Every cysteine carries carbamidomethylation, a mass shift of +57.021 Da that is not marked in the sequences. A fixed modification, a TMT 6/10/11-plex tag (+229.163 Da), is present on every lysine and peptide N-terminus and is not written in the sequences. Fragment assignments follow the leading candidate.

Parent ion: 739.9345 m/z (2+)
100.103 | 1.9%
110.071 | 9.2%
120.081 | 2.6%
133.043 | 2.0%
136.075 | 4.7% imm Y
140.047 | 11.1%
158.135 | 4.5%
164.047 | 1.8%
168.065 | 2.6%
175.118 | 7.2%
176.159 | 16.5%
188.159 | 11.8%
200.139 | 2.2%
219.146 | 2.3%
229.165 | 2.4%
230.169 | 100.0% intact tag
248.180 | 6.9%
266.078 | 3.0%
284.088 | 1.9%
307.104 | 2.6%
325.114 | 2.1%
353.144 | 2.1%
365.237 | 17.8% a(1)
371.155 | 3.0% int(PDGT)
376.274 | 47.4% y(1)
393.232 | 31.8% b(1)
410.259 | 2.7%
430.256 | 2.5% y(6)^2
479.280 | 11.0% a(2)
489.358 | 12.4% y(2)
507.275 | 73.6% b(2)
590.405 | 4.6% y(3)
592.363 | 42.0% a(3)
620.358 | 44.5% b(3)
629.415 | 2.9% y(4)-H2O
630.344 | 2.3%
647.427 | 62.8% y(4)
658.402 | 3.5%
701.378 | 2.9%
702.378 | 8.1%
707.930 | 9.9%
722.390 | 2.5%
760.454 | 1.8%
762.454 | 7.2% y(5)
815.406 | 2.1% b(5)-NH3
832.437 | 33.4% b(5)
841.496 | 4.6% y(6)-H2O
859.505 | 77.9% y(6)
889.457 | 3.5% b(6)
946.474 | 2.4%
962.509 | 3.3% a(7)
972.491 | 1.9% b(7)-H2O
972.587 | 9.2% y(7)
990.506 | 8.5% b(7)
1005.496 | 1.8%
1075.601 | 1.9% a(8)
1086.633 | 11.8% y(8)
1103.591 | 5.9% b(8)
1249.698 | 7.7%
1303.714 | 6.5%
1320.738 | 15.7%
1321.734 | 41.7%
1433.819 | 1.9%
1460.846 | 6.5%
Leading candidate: YNLPDGTIK (almost certain, 99%)
Mass error: -0.1 ppm | Bonds covered: 8 of 8 | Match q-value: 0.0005 | Source protein: Uncharacterized protein (NEMVEDRAFT_v1g93180, A7RTR2) | Protein positions: 65-73 | Organism: Nematostella vectensis | Precursor neutral mass: 1477.854 Da | Order not fixed by the main ion series: none

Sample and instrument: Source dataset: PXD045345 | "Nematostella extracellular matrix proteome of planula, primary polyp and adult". The sample was prepared from Nematostella vectensis. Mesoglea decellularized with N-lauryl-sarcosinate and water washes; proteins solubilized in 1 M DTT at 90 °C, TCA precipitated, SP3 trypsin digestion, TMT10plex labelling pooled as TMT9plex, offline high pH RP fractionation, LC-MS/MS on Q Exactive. Sample details: material: decellularized mesoglea (extracellular matrix). Protease for the digest: trypsin. The experiment used Q Exactive as its mass spectrometer.